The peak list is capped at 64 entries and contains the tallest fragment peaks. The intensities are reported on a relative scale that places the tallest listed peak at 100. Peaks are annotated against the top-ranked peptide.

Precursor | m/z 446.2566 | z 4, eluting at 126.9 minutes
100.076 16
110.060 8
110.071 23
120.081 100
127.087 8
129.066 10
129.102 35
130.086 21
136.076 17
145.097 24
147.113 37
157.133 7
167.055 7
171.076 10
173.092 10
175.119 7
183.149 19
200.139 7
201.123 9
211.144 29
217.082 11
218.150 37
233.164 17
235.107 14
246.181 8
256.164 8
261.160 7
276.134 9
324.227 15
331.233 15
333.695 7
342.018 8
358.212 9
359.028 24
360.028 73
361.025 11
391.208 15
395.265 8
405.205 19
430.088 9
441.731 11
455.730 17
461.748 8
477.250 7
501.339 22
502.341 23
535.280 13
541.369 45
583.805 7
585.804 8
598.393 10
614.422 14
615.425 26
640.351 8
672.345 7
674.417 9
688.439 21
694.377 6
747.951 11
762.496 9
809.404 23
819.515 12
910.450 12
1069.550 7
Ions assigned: 147.113 is y1 | 218.150 is y2 | 331.233 is y3 | 541.369 is y5 | 688.439 is y6 | 674.417 is y12^2+ | 747.951 is y13^2+ | 173.092 is b2 | 129.102 is y1-H2O | 130.086 is y1-NH3 | 200.139 is y2-H2O | 201.123 is y2-NH3 | 672.345 is b6-H2O | 145.097 is a2 | 324.227 is PLI internal | 358.212 is IFP internal | 395.265 is PLIA internal | 110.071 is H immonium | 120.081 is F immonium
ID: ATDFVRPGHIFPLIAK, 0.99
PTMs: none | Calculated mass: 1780.9988 Da | Mass error: -0.9 ppm | Share of listed intensity explained: 42% | Cleavages seen: 8 of 15 | Order taken from the database: A1-T2, V5-I10, P12-L13

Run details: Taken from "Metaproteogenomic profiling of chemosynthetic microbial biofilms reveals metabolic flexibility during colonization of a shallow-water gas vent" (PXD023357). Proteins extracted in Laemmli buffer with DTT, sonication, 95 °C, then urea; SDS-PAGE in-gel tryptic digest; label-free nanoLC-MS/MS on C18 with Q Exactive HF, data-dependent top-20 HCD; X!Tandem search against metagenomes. Recorded for this sample: organism: microbial mat metagenome (Epsilon- and Gammaproteobacteria); material: filamentous microbial biofilm; setting: shallow-water marine gas vent, about 3 m depth; extract: total protein, Laemmli buffer and urea, in-gel trypsin digest; method: label-free nanoLC-MS/MS, C18, Q Exactive HF, data-dependent acquisition. Peptides were generated by digestion with trypsin.